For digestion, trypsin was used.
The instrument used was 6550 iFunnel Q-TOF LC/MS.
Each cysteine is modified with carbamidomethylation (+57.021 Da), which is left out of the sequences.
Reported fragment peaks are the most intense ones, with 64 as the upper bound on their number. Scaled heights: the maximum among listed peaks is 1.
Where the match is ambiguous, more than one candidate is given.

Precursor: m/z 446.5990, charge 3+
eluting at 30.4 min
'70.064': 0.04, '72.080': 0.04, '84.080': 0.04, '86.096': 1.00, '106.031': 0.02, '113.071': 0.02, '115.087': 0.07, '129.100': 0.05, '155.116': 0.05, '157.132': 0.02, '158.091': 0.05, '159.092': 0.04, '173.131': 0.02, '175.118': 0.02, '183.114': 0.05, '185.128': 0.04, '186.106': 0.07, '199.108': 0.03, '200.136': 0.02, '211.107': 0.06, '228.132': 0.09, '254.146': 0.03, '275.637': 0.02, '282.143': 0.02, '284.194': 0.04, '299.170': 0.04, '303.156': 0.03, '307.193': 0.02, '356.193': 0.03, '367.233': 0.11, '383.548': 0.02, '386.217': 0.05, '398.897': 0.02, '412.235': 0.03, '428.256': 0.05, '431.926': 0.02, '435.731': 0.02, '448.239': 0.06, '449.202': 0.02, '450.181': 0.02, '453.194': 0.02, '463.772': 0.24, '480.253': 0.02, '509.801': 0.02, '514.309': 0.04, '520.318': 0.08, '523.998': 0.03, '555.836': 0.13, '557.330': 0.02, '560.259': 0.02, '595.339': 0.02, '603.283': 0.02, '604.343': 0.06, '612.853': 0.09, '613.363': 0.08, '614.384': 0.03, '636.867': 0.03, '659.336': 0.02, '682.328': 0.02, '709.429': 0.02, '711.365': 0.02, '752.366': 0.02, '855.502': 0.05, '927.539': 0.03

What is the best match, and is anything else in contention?
LNALAEIVKPNR
Est. probability: 99%
Alternative assignments: none close

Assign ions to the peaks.
y1 +R at 175.118, y3 +PN at 386.217, y4 +K at 514.309, y5++ +V at 307.193, y7 +EI at 855.502, y7++ at 428.256, y8++ +A at 463.772, y9++ +L at 520.318, y10++ +A at 555.836, y11++ +N at 612.853, b2 +LN at 228.132, b3 +A at 299.170, y1-NH3 at 158.091, y6-NH3 at 709.429, y11-NH3++ at 604.343, b2-NH3 at 211.107, b3-NH3 at 282.143, a2 at 200.136, int. AL-CO at 157.132, int. AL at 185.128, P immonium at 70.064, V immonium at 72.080, K-NH3 immonium at 84.080, L/I immonium at 86.096